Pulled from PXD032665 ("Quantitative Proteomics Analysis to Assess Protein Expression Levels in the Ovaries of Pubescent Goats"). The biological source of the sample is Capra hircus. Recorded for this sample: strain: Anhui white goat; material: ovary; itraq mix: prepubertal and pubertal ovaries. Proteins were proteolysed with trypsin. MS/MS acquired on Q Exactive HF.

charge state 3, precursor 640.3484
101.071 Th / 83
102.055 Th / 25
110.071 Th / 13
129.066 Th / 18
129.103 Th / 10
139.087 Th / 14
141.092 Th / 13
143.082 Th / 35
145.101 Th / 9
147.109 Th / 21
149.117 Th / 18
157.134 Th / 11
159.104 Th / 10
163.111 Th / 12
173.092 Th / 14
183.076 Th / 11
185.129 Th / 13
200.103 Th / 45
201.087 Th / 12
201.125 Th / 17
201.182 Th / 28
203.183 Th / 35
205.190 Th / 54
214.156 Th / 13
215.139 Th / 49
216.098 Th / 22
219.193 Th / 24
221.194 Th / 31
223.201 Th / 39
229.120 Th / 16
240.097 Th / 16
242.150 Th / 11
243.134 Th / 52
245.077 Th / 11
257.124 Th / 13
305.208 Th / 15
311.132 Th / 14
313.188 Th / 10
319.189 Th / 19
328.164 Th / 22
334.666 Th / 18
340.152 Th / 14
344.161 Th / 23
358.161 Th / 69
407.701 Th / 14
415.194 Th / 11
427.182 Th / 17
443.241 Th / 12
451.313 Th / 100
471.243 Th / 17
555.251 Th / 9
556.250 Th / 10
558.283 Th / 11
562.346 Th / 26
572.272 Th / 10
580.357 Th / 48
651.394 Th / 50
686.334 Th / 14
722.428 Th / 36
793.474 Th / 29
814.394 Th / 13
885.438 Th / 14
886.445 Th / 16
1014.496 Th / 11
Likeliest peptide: IEDLSQQAQLAAAEK(itraq8) (prob. 99%)
Matched intensity: 46% | Cleavages seen: 12 of 14 | Order taken from the database: I1-E2, Q9-L10
Fragment assignments: y_1 451.31, immonium Q 101.07, b_3 358.16, b_2 243.13, y_3 651.39, a_2 215.14, y_2 580.36, y_4 722.43, y_5 793.47, y_2-18 562.35, immonium E 102.06, internal QQA 328.16, b_4 471.24, b_6 686.33, b_8 885.44, b_3-18 340.15, b_7 814.39, internal SQQA 415.19, b_5 558.28, internal AQL 313.19